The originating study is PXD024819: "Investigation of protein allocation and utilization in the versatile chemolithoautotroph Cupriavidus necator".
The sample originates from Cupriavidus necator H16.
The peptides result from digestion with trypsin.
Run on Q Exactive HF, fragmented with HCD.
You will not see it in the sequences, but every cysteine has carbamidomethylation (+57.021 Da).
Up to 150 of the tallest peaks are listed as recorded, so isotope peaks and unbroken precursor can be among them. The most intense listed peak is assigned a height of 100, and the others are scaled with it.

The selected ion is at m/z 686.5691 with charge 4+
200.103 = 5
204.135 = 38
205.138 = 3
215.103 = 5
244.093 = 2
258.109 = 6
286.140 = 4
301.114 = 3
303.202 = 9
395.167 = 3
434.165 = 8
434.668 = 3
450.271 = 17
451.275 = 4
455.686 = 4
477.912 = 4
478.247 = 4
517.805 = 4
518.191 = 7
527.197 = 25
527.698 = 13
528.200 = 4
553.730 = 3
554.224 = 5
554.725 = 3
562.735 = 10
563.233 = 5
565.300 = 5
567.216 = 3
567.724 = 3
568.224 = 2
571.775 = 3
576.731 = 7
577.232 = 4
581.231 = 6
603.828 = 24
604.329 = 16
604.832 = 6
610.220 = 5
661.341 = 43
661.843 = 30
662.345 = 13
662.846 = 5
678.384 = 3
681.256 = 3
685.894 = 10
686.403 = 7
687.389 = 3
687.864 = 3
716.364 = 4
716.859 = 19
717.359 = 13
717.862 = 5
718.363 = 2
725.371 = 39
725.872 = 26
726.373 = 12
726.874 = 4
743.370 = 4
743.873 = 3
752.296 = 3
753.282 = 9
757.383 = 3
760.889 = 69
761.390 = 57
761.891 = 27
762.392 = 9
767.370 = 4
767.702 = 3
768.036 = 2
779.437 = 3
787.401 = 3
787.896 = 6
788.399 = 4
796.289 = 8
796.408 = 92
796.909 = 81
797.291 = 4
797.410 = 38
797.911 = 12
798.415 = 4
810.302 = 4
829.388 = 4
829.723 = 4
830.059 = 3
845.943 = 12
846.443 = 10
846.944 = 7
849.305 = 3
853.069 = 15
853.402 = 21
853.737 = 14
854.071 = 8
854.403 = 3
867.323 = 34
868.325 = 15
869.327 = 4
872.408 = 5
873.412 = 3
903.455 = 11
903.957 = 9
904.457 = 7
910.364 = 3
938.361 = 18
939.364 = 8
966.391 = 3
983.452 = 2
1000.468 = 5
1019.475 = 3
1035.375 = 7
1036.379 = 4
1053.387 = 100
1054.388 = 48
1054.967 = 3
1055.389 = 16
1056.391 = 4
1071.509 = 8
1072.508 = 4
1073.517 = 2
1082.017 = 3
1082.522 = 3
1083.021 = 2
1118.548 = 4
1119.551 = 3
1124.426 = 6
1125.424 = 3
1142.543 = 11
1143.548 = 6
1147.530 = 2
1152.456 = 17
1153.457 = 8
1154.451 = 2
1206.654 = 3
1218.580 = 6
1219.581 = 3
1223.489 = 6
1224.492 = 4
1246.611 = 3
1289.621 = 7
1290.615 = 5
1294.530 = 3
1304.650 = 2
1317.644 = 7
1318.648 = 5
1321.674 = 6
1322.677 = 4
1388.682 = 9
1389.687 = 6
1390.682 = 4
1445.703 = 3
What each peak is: y2 = 204.14, y3 = 303.20, y4 = 450.27, y5 = 565.30, y6 = 678.38, y7 = 779.44, y9²⁺ = 517.81, y11 = 1206.65, y11²⁺ = 603.83, y12 = 1321.67, y12²⁺ = 661.34, y13²⁺ = 725.37, y14²⁺ = 760.89, y15²⁺ = 796.41, y16²⁺ = 845.94, y17²⁺ = 903.46, y22²⁺ = 1082.02, y23³⁺ = 767.37, y25³⁺ = 829.39, y26³⁺ = 853.07, b3 = 258.11, b6 = 581.23, b8 = 753.28, b9 = 810.30, b10 = 867.32, b10²⁺ = 434.17, b11 = 938.36, b12 = 1053.39, b12²⁺ = 527.20, b13 = 1152.46, b13²⁺ = 576.73, b14 = 1223.49, b15 = 1294.53, y12-NH3 = 1304.65, y13-H2O²⁺ = 716.36, y13-NH3²⁺ = 716.86, y15-H2O²⁺ = 787.40, y15-NH3²⁺ = 787.90, b10-H2O = 849.31, b12-H2O = 1035.38, b12-H2O²⁺ = 518.19, a11 = 910.36, internal AQ = 200.10, internal DV = 215.10, internal QN(deam) = 244.09, internal ADV = 286.14, internal QN(deam)G = 301.11, internal AGEH = 395.17, y2 13C = 205.14, b10²⁺ 13C = 434.67, y4 13C = 451.28, b12²⁺ 13C = 527.70, b12²⁺ 13C2 = 528.20, b13²⁺ 13C = 577.23, y11²⁺ 13C = 604.33, y11²⁺ 13C2 = 604.83, y12²⁺ 13C = 661.84, y12²⁺ 13C2 = 662.35, y12²⁺ 13C3 = 662.85, y13-NH3²⁺ 13C = 717.36, y13-NH3²⁺ 13C2 = 717.86, y13-NH3²⁺ 13C3 = 718.36, y13²⁺ 13C = 725.87, y13²⁺ 13C2 = 726.37, y13²⁺ 13C3 = 726.87, y14²⁺ 13C = 761.39, y14²⁺ 13C2 = 761.89, y14²⁺ 13C3 = 762.39, y23³⁺ 13C = 767.70, y23³⁺ 13C2 = 768.04, y15-NH3²⁺ 13C = 788.40, y15²⁺ 13C = 796.91, y15²⁺ 13C2 = 797.41, y15²⁺ 13C3 = 797.91, y25³⁺ 13C = 829.72, y25³⁺ 13C2 = 830.06, y16²⁺ 13C = 846.44, y16²⁺ 13C2 = 846.94, y26³⁺ 13C = 853.40, y26³⁺ 13C2 = 853.74, y26³⁺ 13C3 = 854.07, b10 13C = 868.33, b10 13C2 = 869.33, y17²⁺ 13C = 903.96, y17²⁺ 13C2 = 904.46, b11 13C = 939.36, b12-H2O 13C = 1036.38, b12 13C = 1054.39, b12 13C2 = 1055.39, b12 13C3 = 1056.39, y22²⁺ 13C = 1082.52, y22²⁺ 13C2 = 1083.02, b13 13C = 1153.46, b13 13C2 = 1154.45, b14 13C = 1224.49, y12 13C = 1322.68
Rank 1: GEAGEHGDGGADVAAQN(deam)GDRVTLDFVGK (confident, 99%)
Molecular formula: C113H175N35O45 | Source protein: Trigger factor (tig, Q0KBK5) | Order taken from the database: G1-E2, G4-E5, G7-D8, G18-D19, R20-V21, G27-K28